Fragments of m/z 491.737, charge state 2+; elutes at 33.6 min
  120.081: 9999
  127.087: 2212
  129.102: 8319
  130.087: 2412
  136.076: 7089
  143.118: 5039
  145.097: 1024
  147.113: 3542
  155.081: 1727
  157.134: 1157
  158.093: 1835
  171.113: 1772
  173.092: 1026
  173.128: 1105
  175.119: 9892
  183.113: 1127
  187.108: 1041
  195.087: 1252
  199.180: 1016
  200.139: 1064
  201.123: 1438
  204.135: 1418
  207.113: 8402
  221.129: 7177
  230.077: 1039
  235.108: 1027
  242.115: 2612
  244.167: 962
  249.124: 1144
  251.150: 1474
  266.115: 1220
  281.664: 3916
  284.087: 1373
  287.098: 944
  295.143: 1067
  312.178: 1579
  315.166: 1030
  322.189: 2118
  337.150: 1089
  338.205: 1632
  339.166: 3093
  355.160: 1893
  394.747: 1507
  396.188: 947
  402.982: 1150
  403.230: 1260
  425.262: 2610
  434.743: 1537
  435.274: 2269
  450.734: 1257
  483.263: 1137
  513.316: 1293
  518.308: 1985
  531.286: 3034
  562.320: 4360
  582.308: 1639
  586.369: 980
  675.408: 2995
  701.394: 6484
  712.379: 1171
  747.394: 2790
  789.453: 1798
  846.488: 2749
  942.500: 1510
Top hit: EGDVM[+15.9949]LFR - 98%
Elemental formula: C42H67N11O14S; Calculated monoisotopic mass: 981.4590 Da; Intensity explained: 20%; Bonds covered: 4 of 7; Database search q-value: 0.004
Fragment assignments:
  120.081: 9999 [F immonium]
  127.087: 2212 [?]
  129.102: 8319 [?]
  130.087: 2412 [?]
  136.076: 7089 [?]
  143.118: 5039 [?]
  145.097: 1024 [?]
  147.113: 3542 [?]
  155.081: 1727 [?]
  157.134: 1157 [?]
  158.093: 1835 [y1-NH3]
  171.113: 1772 [?]
  173.092: 1026 [?]
  173.128: 1105 [?]
  175.119: 9892 [y1]
  183.113: 1127 [?]
  187.108: 1041 [?]
  195.087: 1252 [?]
  199.180: 1016 [?]
  200.139: 1064 [?]
  201.123: 1438 [?]
  204.135: 1418 [?]
  207.113: 8402 [?]
  221.129: 7177 [?]
  230.077: 1039 [?]
  235.108: 1027 [?]
  242.115: 2612 [?]
  244.167: 962 [?]
  249.124: 1144 [?]
  251.150: 1474 [?]
  266.115: 1220 [?]
  281.664: 3916 [?]
  284.087: 1373 [b3-H2O]
  287.098: 944 [?]
  295.143: 1067 [?]
  312.178: 1579 [?]
  315.166: 1030 [?]
  322.189: 2118 [y2]
  337.150: 1089 [?]
  338.205: 1632 [?]
  339.166: 3093 [?]
  355.160: 1893 [?]
  394.747: 1507 [?]
  396.188: 947 [?]
  402.982: 1150 [?]
  403.230: 1260 [?]
  425.262: 2610 [?]
  434.743: 1537 [?]
  435.274: 2269 [y3]
  450.734: 1257 [?]
  483.263: 1137 [?]
  513.316: 1293 [?]
  518.308: 1985 [y4-CH4SO]
  531.286: 3034 [?]
  562.320: 4360 [?]
  582.308: 1639 [y4]
  586.369: 980 [?]
  675.408: 2995 [?]
  701.394: 6484 [?]
  712.379: 1171 [?]
  747.394: 2790 [?]
  789.453: 1798 [?]
  846.488: 2749 [?]
  942.500: 1510 [?]

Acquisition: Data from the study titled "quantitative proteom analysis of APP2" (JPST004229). Sample organism: Arabidopsis thaliana. Digestion was done with trypsin. Spectra were acquired by HCD fragmentation; the instrument was Orbitrap Exploris 480.